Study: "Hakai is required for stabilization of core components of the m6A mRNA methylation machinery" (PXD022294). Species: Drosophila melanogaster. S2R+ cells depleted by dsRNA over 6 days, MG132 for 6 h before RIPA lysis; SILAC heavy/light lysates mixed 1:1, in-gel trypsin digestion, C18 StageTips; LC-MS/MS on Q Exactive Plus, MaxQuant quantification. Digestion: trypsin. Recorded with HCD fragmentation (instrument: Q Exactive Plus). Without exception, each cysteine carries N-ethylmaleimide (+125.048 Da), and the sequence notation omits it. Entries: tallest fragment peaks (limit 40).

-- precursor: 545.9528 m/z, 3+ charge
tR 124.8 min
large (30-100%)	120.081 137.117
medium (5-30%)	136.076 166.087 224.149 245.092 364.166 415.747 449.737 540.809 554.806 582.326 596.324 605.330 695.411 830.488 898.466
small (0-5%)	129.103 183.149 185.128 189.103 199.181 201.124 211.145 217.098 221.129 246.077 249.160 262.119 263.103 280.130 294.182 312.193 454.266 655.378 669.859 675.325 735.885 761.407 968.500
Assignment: SK(+8.01)GYFAVHPLTFNF
Match confidence: confident, 99%
Next best: none
Modified residues: a heavy SILAC label on K2
Elemental formula: C74[13C]6H110N16[15N]2O19
Theoretical neutral mass: 1634.8337 Da
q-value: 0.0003
Protein match: Complex I assembly factor Egm, mitochondrial (Egm, Q5U117)
Protein's organism: Drosophila melanogaster
Stretches of unproven order: S1-K2, G3-V7, P9-L10
Peak labels: immonium F at 120.081 | b11-H2O++ at 596.324 | y1 at 166.087 | b11++ at 605.330 | b2 at 224.149 | b8 at 898.466 | immonium Y at 136.076 | b10++ at 554.806 | b8++ at 449.737 | y2-NH3 at 263.103 | b12-H2O++ at 669.859 | internal-PLT-H2O at 294.182 | b13++ at 735.885 | internal-PLT at 312.193 | b7 at 761.407 | internal-PL-CO at 183.149 | internal-PL at 211.145 | y2 at 280.130 | y2-H2O at 262.119